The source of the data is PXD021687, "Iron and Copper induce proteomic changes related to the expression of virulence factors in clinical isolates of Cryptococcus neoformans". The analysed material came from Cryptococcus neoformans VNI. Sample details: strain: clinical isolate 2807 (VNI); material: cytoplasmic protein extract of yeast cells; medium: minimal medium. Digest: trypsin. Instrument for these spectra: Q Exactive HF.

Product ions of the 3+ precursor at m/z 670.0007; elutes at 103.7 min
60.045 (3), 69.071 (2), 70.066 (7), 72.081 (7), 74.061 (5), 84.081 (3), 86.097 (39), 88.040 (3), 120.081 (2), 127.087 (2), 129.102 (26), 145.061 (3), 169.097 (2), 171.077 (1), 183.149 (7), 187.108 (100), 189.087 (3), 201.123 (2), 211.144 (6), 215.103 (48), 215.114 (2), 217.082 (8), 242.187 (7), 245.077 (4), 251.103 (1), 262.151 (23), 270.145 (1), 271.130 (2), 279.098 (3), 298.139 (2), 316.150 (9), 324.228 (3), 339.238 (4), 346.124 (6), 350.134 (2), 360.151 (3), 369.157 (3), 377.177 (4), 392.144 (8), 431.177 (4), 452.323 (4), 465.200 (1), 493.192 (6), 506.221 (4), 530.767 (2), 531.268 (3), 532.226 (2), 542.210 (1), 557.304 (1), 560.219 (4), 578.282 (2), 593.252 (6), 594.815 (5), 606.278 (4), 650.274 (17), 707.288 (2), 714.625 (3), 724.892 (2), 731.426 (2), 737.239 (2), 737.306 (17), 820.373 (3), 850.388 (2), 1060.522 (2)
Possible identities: {"DVTDEFIKPIISGSEDSR": 0.99}
Formula: C86H138N22O33; Explained intensity: 86%; Protein: 2,3-bisphosphoglycerate-independent phosphoglycerate mutase (CNAG_06900, J9VL33); Precursor neutral mass: 2006.980 Da; Order not fixed by the main ion series: D1-V2, P9-I10, S17-R18
Fragment annotation: 187.108 = a2+, 215.103 = b2+, 86.097 = L/I immonium, 262.151 = y2+, 737.306 = y7+, 650.274 = y6+, 316.150 = b3+, 217.082 = TD internal, 392.144 = DEF internal, 72.081 = V immonium, 70.066 = P immonium, 183.149 = PI-CO internal, 242.187 = IK internal, 346.124 = TDE internal, 211.144 = PI internal, 593.252 = y5+, 493.192 = TDEF internal, 594.815 = y11++, 74.061 = T immonium, 560.219 = b5+, 452.323 = IKPI internal, 377.177 = y3+, 506.221 = y4+, 339.238 = IKP internal, 431.177 = b4+, 245.077 = DE internal, 84.081 = K-NH3 immonium, 324.228 = PII internal, 360.151 = y3-NH3+, 820.373 = b7+, 88.040 = a1+, 145.061 = SG internal, 369.157 = y7++, 60.045 = S immonium, 189.087 = TD-CO internal, 201.123 = VT internal, 707.288 = b6+, 120.081 = F immonium, 530.767 = y10++, 850.388 = y8+, 724.892 = y13++, 298.139 = b3-H2O+, 532.226 = a5+, 1060.522 = y10+, 542.210 = b5-H2O+